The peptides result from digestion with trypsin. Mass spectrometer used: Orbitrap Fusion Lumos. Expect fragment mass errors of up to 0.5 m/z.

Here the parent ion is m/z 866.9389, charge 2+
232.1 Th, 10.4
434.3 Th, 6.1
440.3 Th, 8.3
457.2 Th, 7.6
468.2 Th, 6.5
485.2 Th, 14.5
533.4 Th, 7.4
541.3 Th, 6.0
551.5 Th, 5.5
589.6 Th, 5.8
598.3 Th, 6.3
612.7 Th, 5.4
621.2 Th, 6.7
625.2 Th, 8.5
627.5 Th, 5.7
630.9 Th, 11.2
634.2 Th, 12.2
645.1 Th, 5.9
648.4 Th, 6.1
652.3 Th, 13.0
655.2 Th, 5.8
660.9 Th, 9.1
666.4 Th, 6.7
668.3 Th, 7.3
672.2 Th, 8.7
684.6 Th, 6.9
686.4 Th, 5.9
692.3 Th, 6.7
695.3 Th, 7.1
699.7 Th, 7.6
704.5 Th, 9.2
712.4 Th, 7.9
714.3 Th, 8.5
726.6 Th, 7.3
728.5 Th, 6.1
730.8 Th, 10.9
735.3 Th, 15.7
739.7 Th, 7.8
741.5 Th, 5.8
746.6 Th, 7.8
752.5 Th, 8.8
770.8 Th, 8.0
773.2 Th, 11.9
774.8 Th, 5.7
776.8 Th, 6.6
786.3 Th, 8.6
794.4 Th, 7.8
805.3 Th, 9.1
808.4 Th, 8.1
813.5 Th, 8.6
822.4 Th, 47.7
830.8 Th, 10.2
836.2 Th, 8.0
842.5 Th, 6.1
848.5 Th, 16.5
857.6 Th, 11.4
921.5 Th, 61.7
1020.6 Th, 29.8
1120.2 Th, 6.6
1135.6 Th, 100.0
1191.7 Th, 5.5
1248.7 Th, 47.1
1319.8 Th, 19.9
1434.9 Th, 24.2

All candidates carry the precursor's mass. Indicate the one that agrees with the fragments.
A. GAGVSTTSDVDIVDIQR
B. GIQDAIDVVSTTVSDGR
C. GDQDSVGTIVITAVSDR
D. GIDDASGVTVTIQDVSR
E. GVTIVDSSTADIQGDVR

Chosen: B (GIQDAIDVVSTTVSDGR). b and y ions matched: 4 for A, 15 for B, 1 for C, 2 for D and 1 for E.

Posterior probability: 99%
Peak labels: 232.1 -> y(2), 434.3 -> y(4), 533.4 -> y(5), 735.3 -> y(7), 822.4 -> y(8), 921.5 -> y(9), 1020.6 -> y(10), 1135.6 -> y(11), 1248.7 -> y(12), 625.2 -> y(12)++, 1319.8 -> y(13), 1434.9 -> y(14), 485.2 -> b(5), 598.3 -> b(6), 805.3 -> y(8)-NH3, 468.2 -> b(5)-NH3, 695.3 -> b(7)-H2O, 794.4 -> b(8)-H2O